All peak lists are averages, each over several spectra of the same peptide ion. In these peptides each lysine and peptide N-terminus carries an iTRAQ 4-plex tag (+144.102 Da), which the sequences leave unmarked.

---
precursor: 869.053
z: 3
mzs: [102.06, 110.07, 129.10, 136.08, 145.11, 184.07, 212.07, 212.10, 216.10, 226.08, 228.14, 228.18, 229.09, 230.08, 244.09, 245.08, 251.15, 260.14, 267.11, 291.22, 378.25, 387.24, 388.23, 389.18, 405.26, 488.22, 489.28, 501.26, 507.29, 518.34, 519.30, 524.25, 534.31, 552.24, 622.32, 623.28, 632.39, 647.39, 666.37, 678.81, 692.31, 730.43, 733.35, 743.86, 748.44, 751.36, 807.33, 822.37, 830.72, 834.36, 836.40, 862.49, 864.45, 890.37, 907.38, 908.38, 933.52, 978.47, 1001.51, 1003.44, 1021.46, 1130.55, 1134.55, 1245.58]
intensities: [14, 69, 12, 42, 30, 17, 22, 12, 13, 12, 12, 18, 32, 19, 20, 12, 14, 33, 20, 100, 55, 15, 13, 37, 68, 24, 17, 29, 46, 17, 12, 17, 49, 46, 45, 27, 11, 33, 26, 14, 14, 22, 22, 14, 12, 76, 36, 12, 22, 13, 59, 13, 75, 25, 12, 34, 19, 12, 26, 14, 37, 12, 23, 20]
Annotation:
- y1, 291.22
- y2, 378.25
- y3, 507.29
- y4, 622.32
- y5, 751.36
- y6, 864.45
- y7, 1001.51
- y7²⁺, 501.26
- y8, 1130.55
- y9, 1245.58
- y11²⁺, 743.86
- b1, 260.14
- b2, 389.18
- b3, 552.24
- b4, 623.28
- y3-H2O, 489.28
- y5-H2O, 733.35
- y10-NH3²⁺, 678.81
- y16-H3PO4²⁺, 978.47
- b5-H3PO4, 692.31
- b6-H3PO4, 807.33
- b7-H3PO4, 908.38
- b8-H3PO4, 1021.46
- b9-H3PO4, 1134.55
- b13-H3PO4²⁺, 822.37
- a3, 524.25
- precursor-H3PO4³⁺, 836.40
- QD-CO internal, 216.10
- QD internal, 244.09
- DE internal, 245.08
- HL internal, 251.15
- EH internal, 267.11
- immonium E, 102.06
- immonium H, 110.07
- immonium Y, 136.08
- whole tag, 145.11
Shortlist:
#1 DEYAS[Phospho]DTLLQDEHLEDESK - 85%
#2 DEYASDT[Phospho]LLQDEHLEDESK - 15%
These differ only in where the modification sits.
Molecular formula: C101[13C]6H166N25[15N]2O46P; Calculated monoisotopic mass: 2604.1360 Da; Matched intensity: 67%; Stretches of unproven order: S5-L8, L9-Q10

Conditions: Taxonomy: Plasmodium falciparum. Fragmentation = HCD.